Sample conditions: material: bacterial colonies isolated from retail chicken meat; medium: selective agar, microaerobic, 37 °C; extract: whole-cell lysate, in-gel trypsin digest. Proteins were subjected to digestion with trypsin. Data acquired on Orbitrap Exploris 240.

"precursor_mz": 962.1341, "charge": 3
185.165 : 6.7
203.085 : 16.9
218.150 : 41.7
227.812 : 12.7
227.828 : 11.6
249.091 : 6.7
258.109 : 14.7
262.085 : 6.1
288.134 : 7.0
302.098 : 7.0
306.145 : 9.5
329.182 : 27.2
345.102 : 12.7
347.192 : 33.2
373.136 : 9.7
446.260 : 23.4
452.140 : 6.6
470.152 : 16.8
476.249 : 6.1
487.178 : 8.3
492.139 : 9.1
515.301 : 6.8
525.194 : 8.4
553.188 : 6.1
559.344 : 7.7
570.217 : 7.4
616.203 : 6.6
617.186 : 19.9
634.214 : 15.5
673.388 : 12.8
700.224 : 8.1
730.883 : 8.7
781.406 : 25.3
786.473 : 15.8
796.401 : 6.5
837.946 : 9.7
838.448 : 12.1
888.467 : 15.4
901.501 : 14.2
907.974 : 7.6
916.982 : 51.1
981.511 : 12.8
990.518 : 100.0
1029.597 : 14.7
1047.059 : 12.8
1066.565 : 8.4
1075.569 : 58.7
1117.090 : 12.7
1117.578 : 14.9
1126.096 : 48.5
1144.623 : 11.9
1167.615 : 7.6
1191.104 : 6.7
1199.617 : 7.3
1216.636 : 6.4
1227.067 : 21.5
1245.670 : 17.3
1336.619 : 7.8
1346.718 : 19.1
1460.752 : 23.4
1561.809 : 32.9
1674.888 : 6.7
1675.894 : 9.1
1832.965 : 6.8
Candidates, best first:
1) AADDNM(ox)TGIFGTLTNTTDKDINLVEAK (firm)
Cleavages seen: 23 of 26
Labelled peaks: y18 2+ 990.518, y20 2+ 1075.569, y17 2+ 916.982, y21 2+ 1126.096, y2 218.150, y3 347.192, y14 1561.809, y3-H2O 329.182, y14 2+ 781.406, y13 1460.752, y4 446.260, b6-NH3 617.186, y12 1346.718, y11 1245.670, b5-NH3 470.152, y7 786.473, b6 634.214, y16 2+ 888.467, y21-NH3 2+ 1117.578, y9 1029.597, b3 258.109, y8 901.501, y6 673.388, y18-H2O 2+ 981.511, y19 2+ 1047.059, int DDN 345.102, y21-H2O 2+ 1117.090, y15 2+ 13C 838.448, y10 1144.623, b4 373.136, y15 2+ 837.946, int FGT 306.145, int DDNM(ox) 492.139, y15 13C 1675.894, y13 2+ 730.883, y20-H2O 2+ 1066.565, b5 487.178, y5 559.344, y17-H2O 2+ 907.974, y22-CH4SO 2+ 1167.615, b6-CH4SO 570.217, y22 2+ 1199.617, int ADD 302.098, int FGT-H2O 288.134, y9 2+ 515.301, y17 1832.965, y15 1674.888, int M(ox)T 249.091, y22-NH3 2+ 1191.104, b6-H2O 616.203, int NM(ox) 262.085